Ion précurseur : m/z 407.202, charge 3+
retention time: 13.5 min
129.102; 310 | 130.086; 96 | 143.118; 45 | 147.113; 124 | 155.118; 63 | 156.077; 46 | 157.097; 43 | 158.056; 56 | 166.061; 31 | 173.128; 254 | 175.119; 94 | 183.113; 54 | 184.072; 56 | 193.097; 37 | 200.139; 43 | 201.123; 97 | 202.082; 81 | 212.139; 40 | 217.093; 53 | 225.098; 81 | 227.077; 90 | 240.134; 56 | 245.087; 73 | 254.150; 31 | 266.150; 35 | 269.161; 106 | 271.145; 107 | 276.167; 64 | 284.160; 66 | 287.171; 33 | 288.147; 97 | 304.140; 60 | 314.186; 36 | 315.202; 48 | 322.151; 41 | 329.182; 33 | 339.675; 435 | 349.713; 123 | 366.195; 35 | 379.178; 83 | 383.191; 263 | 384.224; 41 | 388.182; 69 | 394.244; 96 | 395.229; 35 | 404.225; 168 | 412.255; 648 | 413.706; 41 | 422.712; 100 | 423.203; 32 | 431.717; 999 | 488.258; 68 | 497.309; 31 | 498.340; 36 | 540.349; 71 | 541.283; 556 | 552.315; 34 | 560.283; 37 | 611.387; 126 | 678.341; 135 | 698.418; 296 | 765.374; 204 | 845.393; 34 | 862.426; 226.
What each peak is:
y1: 175.12
y2: 276.17
y3: 404.23
y4: 541.28
y4²⁺: 271.15
y5: 678.34
y5²⁺: 339.68
y6: 765.37
y6²⁺: 383.19
y7: 862.43
y7²⁺: 431.72
y8²⁺: 488.26
y10²⁺: 560.28
b2: 158.06
b3: 245.09
y7-NH3: 845.39
y7-H2O²⁺: 422.71
y7-NH3²⁺: 423.20
b3-H2O: 227.08
a3: 217.09
SL-CO internal: 173.13
SL-H2O internal: 183.11
SL internal: 201.12
SH internal: 225.10
PSH-H2O internal: 304.14
PSH internal: 322.15
Ranking: {"[+43.0058]-GGSLPSHHQTR": "99%"}
Formula: C49H78N20O17
Cleavages seen: 10 of 10
Source protein: Basement membrane-specific heparan sulfate proteoglycan core protein (HSPG2, P98160)
Protein's organism: Homo sapiens

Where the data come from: The analysed material came from Homo sapiens. Protease: trypsin. The method of fragmentation was HCD.